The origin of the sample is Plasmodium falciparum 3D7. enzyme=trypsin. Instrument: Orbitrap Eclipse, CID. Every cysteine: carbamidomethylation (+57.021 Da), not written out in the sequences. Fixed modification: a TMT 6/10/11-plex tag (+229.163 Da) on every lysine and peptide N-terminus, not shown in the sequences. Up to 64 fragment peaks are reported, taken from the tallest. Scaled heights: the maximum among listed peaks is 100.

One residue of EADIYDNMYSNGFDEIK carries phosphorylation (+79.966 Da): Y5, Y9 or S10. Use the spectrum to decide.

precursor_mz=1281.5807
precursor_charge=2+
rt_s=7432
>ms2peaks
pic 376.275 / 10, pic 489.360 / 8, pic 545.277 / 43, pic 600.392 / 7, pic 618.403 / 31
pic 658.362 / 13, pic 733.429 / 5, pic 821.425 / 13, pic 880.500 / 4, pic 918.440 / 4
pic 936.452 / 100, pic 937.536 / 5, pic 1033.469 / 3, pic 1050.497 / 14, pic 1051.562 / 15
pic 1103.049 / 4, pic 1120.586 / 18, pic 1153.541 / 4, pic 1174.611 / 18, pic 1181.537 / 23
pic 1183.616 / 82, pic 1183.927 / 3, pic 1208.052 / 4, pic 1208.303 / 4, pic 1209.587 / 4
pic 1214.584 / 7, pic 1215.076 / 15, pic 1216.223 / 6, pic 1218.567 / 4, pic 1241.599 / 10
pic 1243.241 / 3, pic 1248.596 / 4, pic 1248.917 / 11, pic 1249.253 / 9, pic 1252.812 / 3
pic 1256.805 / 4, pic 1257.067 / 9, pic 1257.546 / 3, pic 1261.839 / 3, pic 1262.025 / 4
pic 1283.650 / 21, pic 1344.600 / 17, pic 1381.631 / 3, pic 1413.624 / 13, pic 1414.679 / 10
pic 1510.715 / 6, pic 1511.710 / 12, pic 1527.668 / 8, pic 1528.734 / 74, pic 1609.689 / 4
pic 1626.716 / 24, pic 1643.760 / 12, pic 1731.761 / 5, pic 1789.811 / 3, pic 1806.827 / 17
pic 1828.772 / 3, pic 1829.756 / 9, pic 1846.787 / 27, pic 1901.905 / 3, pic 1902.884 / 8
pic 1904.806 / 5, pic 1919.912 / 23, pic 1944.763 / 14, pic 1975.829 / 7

The site turns out to be S10: EADIYDNMYS(ph)NGFDEIK. A fit to y8 at 1218.567 and b9 at 1344.600 is obtained with S10 and not with Y9. There is a fit between b6 at 936.452, b8 at 1181.537 and y11 at 1626.716 and S10, and none between b6 at 936.452, b8 at 1181.537 and y11 at 1626.716 and Y5.

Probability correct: 0.99
Interpreted peaks: 376.275 = y1, 489.360 = y2, 618.403 = y3, 733.429 = y4, 880.500 = y5, 1051.562 = y7, 1218.567 = y8, 1381.631 = y9, 1626.716 = y11, 1904.806 = y13, 545.277 = b3, 658.362 = b4, 821.425 = b5, 936.452 = b6, 1050.497 = b7, 1181.537 = b8, 1344.600 = b9, 1944.763 = b14, 600.392 = y3-H2O, 1120.586 = y8-H3PO4, 1283.650 = y9-H3PO4, 1414.679 = y10-H3PO4, 1528.734 = y11-H3PO4, 1609.689 = y11-NH3, 1643.760 = y12-H3PO4, 1806.827 = y13-H3PO4, 1919.912 = y14-H3PO4, 918.440 = b6-H2O, 1033.469 = b7-NH3, 1413.624 = b10-H3PO4, 1527.668 = b11-H3PO4, 1731.761 = b13-H3PO4, 1846.787 = b14-H3PO4, 1975.829 = b15-H3PO4, 1153.541 = a8